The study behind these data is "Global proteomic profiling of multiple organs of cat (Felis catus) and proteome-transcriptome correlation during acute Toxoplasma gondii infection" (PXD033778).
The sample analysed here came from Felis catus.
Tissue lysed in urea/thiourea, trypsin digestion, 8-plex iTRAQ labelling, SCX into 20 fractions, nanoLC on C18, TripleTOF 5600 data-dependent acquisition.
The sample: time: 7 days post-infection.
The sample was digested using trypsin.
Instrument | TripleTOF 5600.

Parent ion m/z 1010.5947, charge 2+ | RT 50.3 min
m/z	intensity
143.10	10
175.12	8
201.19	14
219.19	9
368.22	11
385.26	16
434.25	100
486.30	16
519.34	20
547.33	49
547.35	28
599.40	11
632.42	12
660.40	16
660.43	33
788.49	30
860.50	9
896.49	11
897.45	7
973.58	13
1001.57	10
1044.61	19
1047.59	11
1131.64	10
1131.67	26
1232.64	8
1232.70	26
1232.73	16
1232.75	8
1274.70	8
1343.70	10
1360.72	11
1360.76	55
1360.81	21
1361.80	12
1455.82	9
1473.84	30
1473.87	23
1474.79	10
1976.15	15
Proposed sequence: (+304.21)-ELIQTSALNFLTPLR
ID confidence: 99%
Mods: an iTRAQ 8-plex tag on the N-terminus | Elemental formula: C85[13C]7H154N23[15N]O26 | Precursor error: +3.8 ppm | Share of listed intensity explained: 66% | Bond coverage: 12 of 14 | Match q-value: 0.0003 | Protein: Endophilin-B1 (SH3GLB1, A0ABI7YU88) | Residues whose order the peaks leave open: N9-F10, P13-L14
Peak annotations: 175.12 [y1+], 368.22 [y3-NH3+], 385.26 [y3+], 434.25 [b1+], 486.30 [y4+], 519.34 [a2+], 547.33 [b2+], 599.40 [y5+], 632.42 [a3+], 660.43 [b3+], 788.49 [b4+], 860.50 [y7+], 973.58 [y8+], 1001.57 [p-H2O++], 1044.61 [y9+], 1047.59 [b7+], 1131.64 [y10+], 1232.70 [y11+], 1360.76 [y12+], 1455.82 [y13-H2O+], 1473.84 [y13+]